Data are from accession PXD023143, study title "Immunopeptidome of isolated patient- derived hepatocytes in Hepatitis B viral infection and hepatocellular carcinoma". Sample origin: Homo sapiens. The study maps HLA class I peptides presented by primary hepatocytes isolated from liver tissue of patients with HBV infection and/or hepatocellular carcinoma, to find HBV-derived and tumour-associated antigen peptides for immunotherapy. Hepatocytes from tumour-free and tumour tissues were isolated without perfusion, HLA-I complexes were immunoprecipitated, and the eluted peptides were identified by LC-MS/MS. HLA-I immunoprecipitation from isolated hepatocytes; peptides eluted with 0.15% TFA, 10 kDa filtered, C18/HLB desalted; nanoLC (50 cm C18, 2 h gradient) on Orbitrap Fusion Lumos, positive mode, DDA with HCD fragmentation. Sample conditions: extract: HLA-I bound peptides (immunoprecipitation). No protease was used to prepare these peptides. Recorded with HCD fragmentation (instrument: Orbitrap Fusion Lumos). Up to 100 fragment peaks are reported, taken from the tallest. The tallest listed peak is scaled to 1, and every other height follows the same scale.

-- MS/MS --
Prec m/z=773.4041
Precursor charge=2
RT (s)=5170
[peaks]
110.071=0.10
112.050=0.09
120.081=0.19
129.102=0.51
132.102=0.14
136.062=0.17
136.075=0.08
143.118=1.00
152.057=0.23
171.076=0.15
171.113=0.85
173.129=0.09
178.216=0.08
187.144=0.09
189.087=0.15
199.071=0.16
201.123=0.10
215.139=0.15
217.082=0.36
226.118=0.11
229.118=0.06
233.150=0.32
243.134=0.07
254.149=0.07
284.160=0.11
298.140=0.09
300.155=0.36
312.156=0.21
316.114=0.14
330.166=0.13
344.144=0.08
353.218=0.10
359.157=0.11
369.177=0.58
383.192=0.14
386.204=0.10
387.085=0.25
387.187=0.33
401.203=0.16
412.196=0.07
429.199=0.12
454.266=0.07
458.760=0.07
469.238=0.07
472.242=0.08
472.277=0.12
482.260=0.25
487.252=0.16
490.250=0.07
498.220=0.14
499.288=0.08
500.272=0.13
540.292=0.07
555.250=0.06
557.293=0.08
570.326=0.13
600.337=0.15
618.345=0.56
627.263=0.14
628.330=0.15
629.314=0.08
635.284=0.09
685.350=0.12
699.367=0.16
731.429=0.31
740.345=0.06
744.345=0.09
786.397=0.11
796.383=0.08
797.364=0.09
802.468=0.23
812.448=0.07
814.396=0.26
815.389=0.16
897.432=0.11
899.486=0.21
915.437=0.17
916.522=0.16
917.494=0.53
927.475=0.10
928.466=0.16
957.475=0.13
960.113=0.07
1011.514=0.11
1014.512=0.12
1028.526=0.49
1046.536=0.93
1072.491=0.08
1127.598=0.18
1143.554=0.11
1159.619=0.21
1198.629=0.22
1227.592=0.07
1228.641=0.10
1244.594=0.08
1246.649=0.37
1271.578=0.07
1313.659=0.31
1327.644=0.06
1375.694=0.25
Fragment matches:
- 132.102: y1
- 143.118: a2
- 171.113: b2
- 173.129: int(SI-CO)
- 189.087: int(ES-CO)
- 199.071: int(ES-H2O)
- 201.123: int(SI)
- 215.139: y2-H2O
- 217.082: int(ES)
- 229.118: int(VE)
- 233.150: y2
- 243.134: int(IE)
- 300.155: b3
- 316.114: int(EDA)
- 330.166: y3-H2O
- 359.157: int(AADT)
- 369.177: b4-H2O
- 386.204: int(KAAD)
- 387.187: b4
- 401.203: y4-H2O
- 429.199: int(IEDA)
- 472.242: y5-H2O
- 472.277: a5
- 482.260: b5-H2O
- 490.250: y5
- 500.272: b5
- 600.337: y6-H2O
- 618.345: y6
- 629.314: b6
- 731.429: y7
- 744.345: b7
- 797.364: b8-H2O
- 802.468: y8
- 899.486: y9-H2O
- 917.494: y9
- 928.466: b9
- 1028.526: y10-H2O
- 1046.536: y10
- 1127.598: b11
- 1159.619: y11
- 1198.629: b12
- 1228.641: y12-H2O
- 1246.649: y12
- 1313.659: b13
- 1375.694: y13
Candidate sequences:
* AVESIEDALKAADTI | 99%
PTMs: none
Molecular formula: C66H112N16O26
Calculated mass: 1544.7934 Da
Error: +0.2 ppm
Matched intensity: 63%
Cleavages seen: 13 of 14
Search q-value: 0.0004
Taxon: Homo sapiens
Observed mass: 1544.794 Da